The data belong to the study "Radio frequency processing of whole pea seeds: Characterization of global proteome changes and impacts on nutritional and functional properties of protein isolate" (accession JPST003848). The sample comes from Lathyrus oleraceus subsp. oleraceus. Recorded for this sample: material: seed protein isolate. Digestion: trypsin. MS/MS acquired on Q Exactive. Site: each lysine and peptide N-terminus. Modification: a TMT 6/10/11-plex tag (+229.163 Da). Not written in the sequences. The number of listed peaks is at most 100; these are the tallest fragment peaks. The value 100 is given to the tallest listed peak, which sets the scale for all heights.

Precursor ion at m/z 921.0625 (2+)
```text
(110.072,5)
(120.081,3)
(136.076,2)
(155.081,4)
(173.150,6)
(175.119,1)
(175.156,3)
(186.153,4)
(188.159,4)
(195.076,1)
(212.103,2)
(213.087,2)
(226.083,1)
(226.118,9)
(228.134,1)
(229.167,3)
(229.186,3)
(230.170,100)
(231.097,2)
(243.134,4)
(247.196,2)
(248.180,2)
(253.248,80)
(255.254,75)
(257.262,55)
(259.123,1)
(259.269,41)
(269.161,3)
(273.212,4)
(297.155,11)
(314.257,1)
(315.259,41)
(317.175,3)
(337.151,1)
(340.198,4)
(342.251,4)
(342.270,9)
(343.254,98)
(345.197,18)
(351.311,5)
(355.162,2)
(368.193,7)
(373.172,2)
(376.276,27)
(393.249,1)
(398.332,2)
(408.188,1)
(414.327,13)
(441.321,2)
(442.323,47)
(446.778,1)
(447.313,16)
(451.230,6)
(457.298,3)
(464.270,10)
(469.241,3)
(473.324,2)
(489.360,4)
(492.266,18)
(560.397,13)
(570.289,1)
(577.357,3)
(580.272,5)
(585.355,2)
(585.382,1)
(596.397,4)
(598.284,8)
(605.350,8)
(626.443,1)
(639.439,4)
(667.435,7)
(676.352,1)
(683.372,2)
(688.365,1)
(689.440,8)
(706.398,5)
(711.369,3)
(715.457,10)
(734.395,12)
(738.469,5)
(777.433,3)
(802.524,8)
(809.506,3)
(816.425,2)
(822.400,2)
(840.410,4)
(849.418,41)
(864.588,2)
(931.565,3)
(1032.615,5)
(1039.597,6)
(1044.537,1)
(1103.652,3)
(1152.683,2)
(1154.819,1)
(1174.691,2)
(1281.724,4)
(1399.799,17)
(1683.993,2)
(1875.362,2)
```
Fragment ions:
y1 +K: 376.276
y2 +A: 447.313
y3 +L: 560.397
y4 +E: 689.440
y5 +I: 802.524
y6 +E: 931.565
y7 +T: 1032.615
y8 +A: 1103.652
y9 +A: 1174.691
y12 +PGA: 1399.799
b1 +I: 343.254
b2 +V: 442.323
b4 +PG: 596.397
b5 +A: 667.435
b6 +A: 738.469
b7 +A: 809.506
b9 +TE: 1039.597
b10 +I: 1152.683
b11 +E: 1281.724
a1: 315.259
a2: 414.327
a5: 639.439
internal PGA: 226.118
internal PGAA: 297.155
internal PGAAA: 368.193
internal AATE: 373.172
internal PGAAAT: 469.241
intact tag: 230.170
Plausible peptides:
  IVPGAAATEIELAK	0.99
Mods: only the fixed ones
Chemical formula: C78[13C]8H147N17[15N]2O24
Bond coverage: 12 of 13
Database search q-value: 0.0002
Neutral mass: 1840.110 Da